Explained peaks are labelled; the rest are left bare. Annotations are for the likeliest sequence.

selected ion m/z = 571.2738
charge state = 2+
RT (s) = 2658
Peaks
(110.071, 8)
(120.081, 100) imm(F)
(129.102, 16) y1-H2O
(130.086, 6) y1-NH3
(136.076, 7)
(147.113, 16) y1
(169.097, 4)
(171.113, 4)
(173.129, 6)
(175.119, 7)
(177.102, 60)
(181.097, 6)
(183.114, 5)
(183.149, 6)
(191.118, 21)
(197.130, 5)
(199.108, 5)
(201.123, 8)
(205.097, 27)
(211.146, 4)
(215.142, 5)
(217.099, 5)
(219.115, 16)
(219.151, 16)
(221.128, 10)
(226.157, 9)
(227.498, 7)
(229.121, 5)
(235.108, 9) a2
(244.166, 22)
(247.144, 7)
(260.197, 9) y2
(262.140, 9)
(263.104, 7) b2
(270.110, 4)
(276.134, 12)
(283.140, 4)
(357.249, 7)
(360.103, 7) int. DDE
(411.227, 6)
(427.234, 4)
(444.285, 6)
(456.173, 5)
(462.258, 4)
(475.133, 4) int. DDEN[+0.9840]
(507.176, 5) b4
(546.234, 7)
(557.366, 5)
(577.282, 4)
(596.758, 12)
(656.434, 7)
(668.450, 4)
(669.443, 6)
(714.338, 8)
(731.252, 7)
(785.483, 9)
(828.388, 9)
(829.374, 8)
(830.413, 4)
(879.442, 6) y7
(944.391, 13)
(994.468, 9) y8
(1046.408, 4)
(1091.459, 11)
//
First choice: FDDEN[+0.9840]FILK (more likely than not)
Precursor neutral mass: 1140.533 Da

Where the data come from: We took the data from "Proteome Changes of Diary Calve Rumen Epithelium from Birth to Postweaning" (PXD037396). Organism of origin: Bos taurus. Sample details: strain: Holstein; material: rumen epithelium. Proteolytic enzyme: trypsin. The instrument in this experiment was Q Exactive HF; ions were fragmented by HCD.